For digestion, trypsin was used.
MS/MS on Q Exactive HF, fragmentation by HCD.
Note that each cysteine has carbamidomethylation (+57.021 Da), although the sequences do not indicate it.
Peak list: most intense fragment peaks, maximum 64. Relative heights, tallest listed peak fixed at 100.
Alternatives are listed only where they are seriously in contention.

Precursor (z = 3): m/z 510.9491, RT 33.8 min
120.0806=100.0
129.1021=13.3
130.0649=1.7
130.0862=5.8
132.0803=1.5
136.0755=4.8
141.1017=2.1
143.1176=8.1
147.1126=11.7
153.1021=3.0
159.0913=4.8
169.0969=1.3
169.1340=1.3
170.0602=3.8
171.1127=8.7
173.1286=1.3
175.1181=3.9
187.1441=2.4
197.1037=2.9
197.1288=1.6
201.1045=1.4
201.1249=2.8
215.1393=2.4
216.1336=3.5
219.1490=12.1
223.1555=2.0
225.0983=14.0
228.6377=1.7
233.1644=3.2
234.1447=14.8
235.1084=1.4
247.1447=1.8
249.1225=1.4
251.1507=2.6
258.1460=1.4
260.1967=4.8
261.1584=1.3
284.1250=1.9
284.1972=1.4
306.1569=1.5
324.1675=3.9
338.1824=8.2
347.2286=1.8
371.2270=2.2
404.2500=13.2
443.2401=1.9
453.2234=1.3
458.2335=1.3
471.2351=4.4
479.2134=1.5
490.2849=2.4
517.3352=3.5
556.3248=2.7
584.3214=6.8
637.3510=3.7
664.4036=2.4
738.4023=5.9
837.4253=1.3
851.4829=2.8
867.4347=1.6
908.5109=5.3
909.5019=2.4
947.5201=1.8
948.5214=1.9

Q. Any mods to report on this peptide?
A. No, none to report.

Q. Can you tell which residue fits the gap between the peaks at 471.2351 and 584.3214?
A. Measured gap 113.0863 versus residue mass 113.0841: a match to leucine or isoleucine (L/I).

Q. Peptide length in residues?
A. 14 residues.

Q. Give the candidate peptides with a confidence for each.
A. FVSHLPADFIGISK
Confidence: 0.99

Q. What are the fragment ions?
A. 120.0806 immonium F | 234.1447 y2+ | 225.0983 SH internal | 129.1021 y1-H2O+ | 404.2500 y4+ | 219.1490 a2+ | 147.1126 y1+ | 338.1824 SHL internal | 584.3214 b5+ | 130.0862 y1-NH3+ | 471.2351 b4+ | 324.1675 VSH internal | 216.1336 y2-H2O+ | 517.3352 y5+ | 233.1644 FI-CO internal | 197.1037 SH-CO internal | 201.1249 IS internal | 556.3248 a5+ | 251.1507 HL internal | 664.4036 y6+ | 371.2270 IGIS internal | 141.1017 PA-CO internal | 223.1555 HL-CO internal | 948.5214 y9+ 13C | 284.1250 PAD internal | 443.2401 a4+ | 347.2286 y3+ | 947.5201 y9+ | 247.1447 b2+ | 867.4347 b8+ | 306.1569 VSH-H2O internal | 258.1460 GIS internal | 453.2234 b4-H2O+ | 169.0969 PA internal | 173.1286 IS-CO internal | 261.1584 FI internal
Probable co-eluting peptide: LGLTFTEIK, 2+, precursor 511.30. Ions: 171.1127 b2+ | 260.1967 y2+ | 284.1972 b3+ | 490.2849 y4+ | 637.3510 y5+ | 738.4023 y6+ | 851.4829 y7+ | 908.5109 y8+